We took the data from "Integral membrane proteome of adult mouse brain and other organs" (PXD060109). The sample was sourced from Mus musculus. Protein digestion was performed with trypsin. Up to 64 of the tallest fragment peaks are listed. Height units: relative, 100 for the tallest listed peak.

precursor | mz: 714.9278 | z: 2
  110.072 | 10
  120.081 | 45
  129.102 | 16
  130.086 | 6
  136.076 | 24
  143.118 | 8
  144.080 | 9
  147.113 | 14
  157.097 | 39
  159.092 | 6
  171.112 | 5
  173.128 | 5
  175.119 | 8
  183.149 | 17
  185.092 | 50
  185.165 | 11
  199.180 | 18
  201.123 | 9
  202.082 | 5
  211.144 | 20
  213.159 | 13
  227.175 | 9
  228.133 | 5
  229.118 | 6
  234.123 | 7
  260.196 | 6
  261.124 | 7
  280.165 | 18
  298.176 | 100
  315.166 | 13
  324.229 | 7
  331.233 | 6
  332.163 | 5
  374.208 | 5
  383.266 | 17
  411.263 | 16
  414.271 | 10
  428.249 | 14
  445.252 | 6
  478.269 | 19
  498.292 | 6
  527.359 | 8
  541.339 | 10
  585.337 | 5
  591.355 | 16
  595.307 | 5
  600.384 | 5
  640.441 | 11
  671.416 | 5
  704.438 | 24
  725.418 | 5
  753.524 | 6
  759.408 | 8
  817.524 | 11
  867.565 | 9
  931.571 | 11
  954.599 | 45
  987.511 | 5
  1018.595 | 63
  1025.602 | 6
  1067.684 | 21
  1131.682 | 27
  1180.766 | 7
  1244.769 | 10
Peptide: SPLISNIIIM[Oxidation]ALK, high
Formula: C65H117N15O18S
Calculated mass: 1427.8422 Da
Precursor error: -0.8 ppm
Explained intensity: 79%
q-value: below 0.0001
From protein: 3 beta-hydroxysteroid dehydrogenase/Delta 5-->4-isomerase type 2 (Hsd3b2, P26149)
Location: 195-207
Precursor neutral mass: 1427.841 Da
Order taken from the database: none
Assignments:
| m/z | ion |
|---|---|
| 129.10 | y(1)-18 |
| 130.09 | y(1)-17 |
| 147.11 | y(1) |
| 157.10 | a(2) |
| 173.13 | internal-IS-28 |
| 183.15 | internal-PL-28 |
| 185.09 | b(2) |
| 199.18 | internal-LI-28 |
| 201.12 | internal-IS |
| 202.08 | internal-SN |
| 211.14 | internal-PL |
| 227.18 | internal-LI |
| 228.13 | internal-NI |
| 260.20 | y(2) |
| 261.12 | internal-IM[Oxidation] |
| 280.17 | b(3)-18 |
| 298.18 | b(3) |
| 315.17 | internal-ISN |
| 324.23 | internal-PLI |
| 331.23 | y(3) |
| 332.16 | internal-IM[Oxidation]A |
| 374.21 | internal-IIM[Oxidation] |
| 383.27 | a(4) |
| 411.26 | b(4) |
| 414.27 | y(4)-64 |
| 428.25 | internal-LISN |
| 478.27 | y(4) |
| 498.29 | b(5) |
| 527.36 | y(5)-64 |
| 591.36 | y(5) |
| 595.31 | b(6)-17 |
| 640.44 | y(6)-64 |
| 671.42 | y(12)^2 |
| 704.44 | y(6) |
| 725.42 | b(7) |
| 753.52 | y(7)-64 |
| 817.52 | y(7) |
| 867.57 | y(8)-64 |
| 931.57 | y(8) |
| 954.60 | y(9)-64 |
| 1018.60 | y(9) |
| 1067.68 | y(10)-64 |
| 1131.68 | y(10) |
| 1180.77 | y(11)-64 |
| 1244.77 | y(11) |